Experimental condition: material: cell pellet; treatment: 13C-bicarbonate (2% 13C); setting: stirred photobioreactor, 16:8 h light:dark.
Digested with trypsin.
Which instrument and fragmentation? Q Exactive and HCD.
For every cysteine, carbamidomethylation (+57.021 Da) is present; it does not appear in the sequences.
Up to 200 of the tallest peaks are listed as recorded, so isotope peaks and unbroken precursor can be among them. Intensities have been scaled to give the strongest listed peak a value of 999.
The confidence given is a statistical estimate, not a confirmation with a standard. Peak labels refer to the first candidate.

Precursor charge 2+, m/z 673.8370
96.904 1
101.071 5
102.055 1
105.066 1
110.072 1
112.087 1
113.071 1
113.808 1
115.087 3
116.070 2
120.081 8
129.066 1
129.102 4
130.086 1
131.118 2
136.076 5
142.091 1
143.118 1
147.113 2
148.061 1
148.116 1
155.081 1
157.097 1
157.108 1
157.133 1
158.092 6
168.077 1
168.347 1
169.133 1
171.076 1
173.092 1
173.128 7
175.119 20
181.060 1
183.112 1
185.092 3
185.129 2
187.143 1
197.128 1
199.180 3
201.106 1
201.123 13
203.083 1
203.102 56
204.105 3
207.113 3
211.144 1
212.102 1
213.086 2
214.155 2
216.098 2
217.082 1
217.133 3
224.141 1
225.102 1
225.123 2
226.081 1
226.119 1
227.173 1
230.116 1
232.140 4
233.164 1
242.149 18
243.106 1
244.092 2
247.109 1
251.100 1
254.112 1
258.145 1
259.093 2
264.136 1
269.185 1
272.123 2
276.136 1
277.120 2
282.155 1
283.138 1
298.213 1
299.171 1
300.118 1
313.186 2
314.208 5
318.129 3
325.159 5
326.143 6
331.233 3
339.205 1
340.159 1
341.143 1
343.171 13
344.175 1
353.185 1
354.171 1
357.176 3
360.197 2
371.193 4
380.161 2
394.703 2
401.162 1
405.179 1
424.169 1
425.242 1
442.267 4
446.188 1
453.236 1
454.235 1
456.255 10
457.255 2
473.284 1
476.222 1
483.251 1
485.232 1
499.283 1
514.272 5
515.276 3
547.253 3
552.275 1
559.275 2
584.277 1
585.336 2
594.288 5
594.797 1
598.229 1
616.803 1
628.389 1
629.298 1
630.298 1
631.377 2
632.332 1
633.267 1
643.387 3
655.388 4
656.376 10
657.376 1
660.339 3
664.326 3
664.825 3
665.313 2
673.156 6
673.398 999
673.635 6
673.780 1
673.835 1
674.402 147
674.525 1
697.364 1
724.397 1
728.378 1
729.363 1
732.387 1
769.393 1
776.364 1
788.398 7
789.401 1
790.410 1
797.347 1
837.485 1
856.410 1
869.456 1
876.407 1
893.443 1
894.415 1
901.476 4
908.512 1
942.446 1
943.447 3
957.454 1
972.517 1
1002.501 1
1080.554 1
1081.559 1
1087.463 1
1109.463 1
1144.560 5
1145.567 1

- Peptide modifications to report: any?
  Yes, namely oxidation on M1.

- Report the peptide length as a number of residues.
  The peptide has 13 residues.

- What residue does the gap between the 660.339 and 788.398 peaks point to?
  The separation is 128.059, consistent with glutamine (Q) at residue mass 128.059.

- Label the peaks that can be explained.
  immonium Q at 101.071, immonium E at 102.055, y2-18 at 185.092, y2 at 203.102, y2 M+1 at 204.105, internal IAG at 242.149, internal AGD at 244.092, internal EAA-18 at 254.112, internal EAA at 272.123, b2 at 276.136, y3-18 at 300.118, internal ALQ at 313.186, y3 at 318.129, internal AGDP at 341.143, internal IAGD at 357.176, b7^2 at 394.703, b3 at 405.179, y5 at 446.188, b4 at 476.222, b5 at 547.253, y6 at 559.275, b6 at 660.339, p-17^2 at 665.313, p^2 at 673.835, b7-64 at 724.397, b7 at 788.398, b7 M+1 at 789.401, b7 M+2 at 790.410, b8-64 at 837.485, b8 at 901.476, b9 at 972.517, b11 at 1144.560, b11 M+1 at 1145.567

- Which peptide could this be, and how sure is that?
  {"M(ox)KEAALQIAGDPS": "99%"}